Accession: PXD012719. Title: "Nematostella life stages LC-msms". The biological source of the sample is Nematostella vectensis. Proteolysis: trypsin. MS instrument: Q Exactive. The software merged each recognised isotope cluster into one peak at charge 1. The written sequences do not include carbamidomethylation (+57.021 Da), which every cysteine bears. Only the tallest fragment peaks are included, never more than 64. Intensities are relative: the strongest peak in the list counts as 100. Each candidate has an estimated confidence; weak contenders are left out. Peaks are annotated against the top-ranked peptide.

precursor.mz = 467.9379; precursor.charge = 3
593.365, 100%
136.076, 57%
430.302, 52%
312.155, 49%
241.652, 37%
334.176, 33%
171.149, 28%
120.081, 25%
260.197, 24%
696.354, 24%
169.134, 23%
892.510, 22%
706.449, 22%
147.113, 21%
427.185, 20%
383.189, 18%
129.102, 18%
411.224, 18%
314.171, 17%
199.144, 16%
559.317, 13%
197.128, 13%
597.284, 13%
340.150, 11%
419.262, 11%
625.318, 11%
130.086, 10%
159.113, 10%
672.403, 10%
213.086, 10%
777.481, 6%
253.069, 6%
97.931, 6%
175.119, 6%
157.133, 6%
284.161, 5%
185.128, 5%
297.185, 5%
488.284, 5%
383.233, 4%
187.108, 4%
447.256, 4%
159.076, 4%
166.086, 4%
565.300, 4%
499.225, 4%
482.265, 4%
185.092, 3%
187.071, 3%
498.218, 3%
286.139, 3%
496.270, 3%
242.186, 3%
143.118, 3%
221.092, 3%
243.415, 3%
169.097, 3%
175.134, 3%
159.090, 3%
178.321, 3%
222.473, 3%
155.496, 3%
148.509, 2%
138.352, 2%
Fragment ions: 147.113: y1, 260.197: y2, 430.302: y4, 593.365: y5, 297.185: y5++, 706.449: y6, 777.481: y7, 892.510: y8, 199.144: b2, 314.171: b3, 411.224: b4, 625.318: b6, 696.354: b7, 129.102: y1-H2O, 130.086: y1-NH3, 242.186: y2-H2O, 171.149: a2, 157.133: internal AI-CO, 159.076: internal DA-CO, 169.134: internal PV-CO, 185.092: internal DP-CO, 185.128: internal AI, 187.071: internal DA, 197.128: internal PV, 213.086: internal DP, 221.092: internal YG, 286.139: internal VDA, 312.155: internal VDP, 334.176: internal IYG, 383.189: internal PVDA, 427.185: internal DPVD, 447.256: internal IYGI, 136.076: imm. Y
Possible peptides:
1) VVDPVDAIYGIIK (confidence 99%)
PTMs: none | Chemical formula: C66H108N14O19 | Intensity explained: 75% | Backbone bonds with an ion: 10 of 12 | Protein: DNA replication licensing factor MCM7 (MCM7, A7SEF9) | Position in protein: 653-665 | Species: Nematostella vectensis